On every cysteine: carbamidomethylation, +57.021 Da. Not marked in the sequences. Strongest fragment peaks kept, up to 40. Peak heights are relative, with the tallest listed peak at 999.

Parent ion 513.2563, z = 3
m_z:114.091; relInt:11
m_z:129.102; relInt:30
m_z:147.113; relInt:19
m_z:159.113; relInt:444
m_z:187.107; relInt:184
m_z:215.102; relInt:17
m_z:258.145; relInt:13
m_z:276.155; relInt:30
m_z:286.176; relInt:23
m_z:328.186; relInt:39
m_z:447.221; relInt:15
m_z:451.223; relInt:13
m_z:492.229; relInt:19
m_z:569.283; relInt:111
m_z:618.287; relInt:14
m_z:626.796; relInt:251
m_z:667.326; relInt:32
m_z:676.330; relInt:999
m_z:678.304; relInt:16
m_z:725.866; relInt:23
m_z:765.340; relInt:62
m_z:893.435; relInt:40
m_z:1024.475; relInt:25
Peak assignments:
  147.11 y1
  276.16 y2
  492.23 y4
  678.30 y5
  765.34 y6
  893.44 y7
  447.22 y7^2
  1024.48 y8
  569.28 y9^2
  626.80 y10^2
  676.33 y11^2
  451.22 y11^3
  725.87 y12^2
  187.11 b2
  286.18 b3
  129.10 y1-18
  258.15 y2-18
  618.29 y10-17^2
  667.33 y11-18^2
  159.11 a2
  215.10 int VD
  328.19 int VDL
Best match: SVVDLMKSWSEEK (99%)
Modified residues: none | Precursor error: -1.5 ppm | Matched intensity: 100% | Bond coverage: 11 of 12 | Observed mass: 1536.747 Da | Residues whose order the peaks leave open: S10-E11

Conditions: Sample conditions: run type: standard. Fragmentation technique: HCD. No biological sample was used; the peptides were synthesised.